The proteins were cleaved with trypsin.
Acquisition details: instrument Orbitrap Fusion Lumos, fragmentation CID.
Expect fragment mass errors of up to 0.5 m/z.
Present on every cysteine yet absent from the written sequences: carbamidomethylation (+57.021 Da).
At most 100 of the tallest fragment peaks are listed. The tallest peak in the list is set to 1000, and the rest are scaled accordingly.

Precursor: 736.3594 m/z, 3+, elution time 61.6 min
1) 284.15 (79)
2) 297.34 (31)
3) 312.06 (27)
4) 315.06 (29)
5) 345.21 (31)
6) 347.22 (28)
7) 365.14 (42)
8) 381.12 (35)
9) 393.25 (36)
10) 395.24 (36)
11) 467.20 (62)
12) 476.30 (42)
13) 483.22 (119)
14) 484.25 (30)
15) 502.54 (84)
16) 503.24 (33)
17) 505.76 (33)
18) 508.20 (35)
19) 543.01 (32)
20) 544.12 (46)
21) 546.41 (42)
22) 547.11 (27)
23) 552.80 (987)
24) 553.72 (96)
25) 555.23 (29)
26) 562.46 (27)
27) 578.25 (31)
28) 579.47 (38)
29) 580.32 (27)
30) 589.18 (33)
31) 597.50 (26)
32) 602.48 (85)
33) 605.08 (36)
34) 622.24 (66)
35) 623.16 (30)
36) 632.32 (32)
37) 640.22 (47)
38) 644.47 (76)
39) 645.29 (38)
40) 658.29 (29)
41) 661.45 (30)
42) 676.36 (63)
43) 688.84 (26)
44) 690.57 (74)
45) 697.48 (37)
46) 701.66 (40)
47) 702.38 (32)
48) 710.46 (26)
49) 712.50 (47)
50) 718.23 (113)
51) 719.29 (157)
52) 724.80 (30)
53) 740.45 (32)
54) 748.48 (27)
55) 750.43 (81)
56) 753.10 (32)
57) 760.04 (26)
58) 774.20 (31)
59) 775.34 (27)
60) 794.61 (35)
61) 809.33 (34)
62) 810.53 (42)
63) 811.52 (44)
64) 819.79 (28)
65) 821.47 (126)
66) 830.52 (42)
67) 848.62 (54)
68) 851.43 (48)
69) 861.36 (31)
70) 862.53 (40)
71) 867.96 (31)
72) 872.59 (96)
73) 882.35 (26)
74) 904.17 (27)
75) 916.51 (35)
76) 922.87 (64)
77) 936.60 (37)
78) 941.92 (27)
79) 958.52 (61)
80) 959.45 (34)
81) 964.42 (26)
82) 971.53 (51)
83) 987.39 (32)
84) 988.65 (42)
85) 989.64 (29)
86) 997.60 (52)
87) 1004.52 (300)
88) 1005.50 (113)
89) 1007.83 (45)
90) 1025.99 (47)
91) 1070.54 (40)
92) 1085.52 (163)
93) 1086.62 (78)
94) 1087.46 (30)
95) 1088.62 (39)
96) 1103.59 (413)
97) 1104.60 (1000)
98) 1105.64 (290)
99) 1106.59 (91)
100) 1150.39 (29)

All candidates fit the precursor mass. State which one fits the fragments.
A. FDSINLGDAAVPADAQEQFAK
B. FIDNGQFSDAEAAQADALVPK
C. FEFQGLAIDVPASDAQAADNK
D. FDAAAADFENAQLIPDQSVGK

A - FDSINLGDAAVPADAQEQFAK. Matches among the b and y ions: 15 for A, 3 for B, 2 for C and 6 for D.

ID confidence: firm, 99%
Interpreted peaks: 602.48 = y11++; 750.43 = y6; 821.47 = y7; 862.53 = b8; 1004.52 = b10; 1005.50 = b10 M+1; 1085.52 = b11-H2O; 1086.62 = b11-H2O M+1; 1103.59 = b11; 1104.60 = y10; 1105.64 = y10 M+1